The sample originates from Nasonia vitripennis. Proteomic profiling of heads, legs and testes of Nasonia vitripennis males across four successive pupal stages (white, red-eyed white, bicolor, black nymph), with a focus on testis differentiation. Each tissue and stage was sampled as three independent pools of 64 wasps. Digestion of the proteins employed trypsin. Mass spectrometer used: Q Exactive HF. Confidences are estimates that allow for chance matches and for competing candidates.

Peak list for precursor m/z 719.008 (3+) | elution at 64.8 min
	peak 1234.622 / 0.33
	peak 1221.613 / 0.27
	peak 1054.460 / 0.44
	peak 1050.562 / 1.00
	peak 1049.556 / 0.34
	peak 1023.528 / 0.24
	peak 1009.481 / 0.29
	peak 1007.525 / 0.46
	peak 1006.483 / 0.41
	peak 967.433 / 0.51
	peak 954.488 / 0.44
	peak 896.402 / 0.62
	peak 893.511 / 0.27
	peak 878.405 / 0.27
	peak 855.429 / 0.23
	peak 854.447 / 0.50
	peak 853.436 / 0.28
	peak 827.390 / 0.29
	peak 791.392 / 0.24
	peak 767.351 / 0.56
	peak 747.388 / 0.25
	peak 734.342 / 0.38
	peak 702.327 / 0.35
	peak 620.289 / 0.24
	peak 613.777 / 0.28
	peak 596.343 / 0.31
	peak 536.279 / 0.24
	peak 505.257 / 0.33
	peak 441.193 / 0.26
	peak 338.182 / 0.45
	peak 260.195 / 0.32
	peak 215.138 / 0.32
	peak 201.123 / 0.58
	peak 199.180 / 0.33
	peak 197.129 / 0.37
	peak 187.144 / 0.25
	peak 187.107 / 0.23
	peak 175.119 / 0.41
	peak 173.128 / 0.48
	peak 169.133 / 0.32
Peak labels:
  505.257 y5+
  620.289 y6+ +D
  767.351 y7+ +F
  896.402 y8+ +E
  967.433 y9+ +A
  1054.460 y10+ +S
  954.488 b10+
  201.123 y2-NH3+
  878.405 y8-H2O+
Putative peptide: SGKPLALDGDFSAEFDGETAK (90%)
Modifications: none; Molecular formula: C94H143N23O35; Monoisotopic mass: 2154.0117 Da; Cleavages seen: 7 of 20; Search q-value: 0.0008